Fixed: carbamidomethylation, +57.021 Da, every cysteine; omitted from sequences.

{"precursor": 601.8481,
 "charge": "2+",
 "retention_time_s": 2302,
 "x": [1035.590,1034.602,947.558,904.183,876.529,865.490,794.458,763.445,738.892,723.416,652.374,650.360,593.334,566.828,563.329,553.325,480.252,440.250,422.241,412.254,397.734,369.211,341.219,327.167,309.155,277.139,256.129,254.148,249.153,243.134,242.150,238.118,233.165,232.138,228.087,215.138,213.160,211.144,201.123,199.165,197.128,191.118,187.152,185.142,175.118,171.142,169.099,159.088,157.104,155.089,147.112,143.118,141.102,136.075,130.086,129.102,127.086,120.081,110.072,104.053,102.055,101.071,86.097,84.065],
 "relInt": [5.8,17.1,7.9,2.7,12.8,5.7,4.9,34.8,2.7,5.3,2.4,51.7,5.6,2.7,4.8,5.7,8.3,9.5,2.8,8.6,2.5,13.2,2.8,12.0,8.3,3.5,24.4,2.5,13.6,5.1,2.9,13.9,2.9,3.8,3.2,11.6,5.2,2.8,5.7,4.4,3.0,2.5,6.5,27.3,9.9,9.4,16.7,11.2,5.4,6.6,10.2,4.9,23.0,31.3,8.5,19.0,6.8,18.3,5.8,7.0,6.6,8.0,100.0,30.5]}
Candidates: {"APSALIGLFTGR": "99%"}
Mods: none
Molecular formula: C55H91N15O15
Precursor error: -0.2 ppm
Matched intensity: 56%
Backbone bonds with an ion: 9 of 11
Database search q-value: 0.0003
Measured neutral mass: 1201.682 Da
Peaks accounted for: 86.097 imm. L/I; 650.360 y6; 763.445 y7; 256.129 b3; 141.102 a2; 120.081 imm. F; 1034.602 y10; 169.099 b2; 238.118 b3-H2O; 369.211 PSAL internal; 876.529 y8; 327.167 b4; 175.118 y1; 440.250 b5; 412.254 a5; 309.155 b4-H2O; 480.252 y4; 947.558 y9; 553.325 b6; 593.334 y5; 232.138 y2; 422.241 b5-H2O

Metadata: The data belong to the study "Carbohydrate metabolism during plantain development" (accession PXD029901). Organism: Musa AAB Group. Digested with trypsin. The peptides were measured on Q Exactive.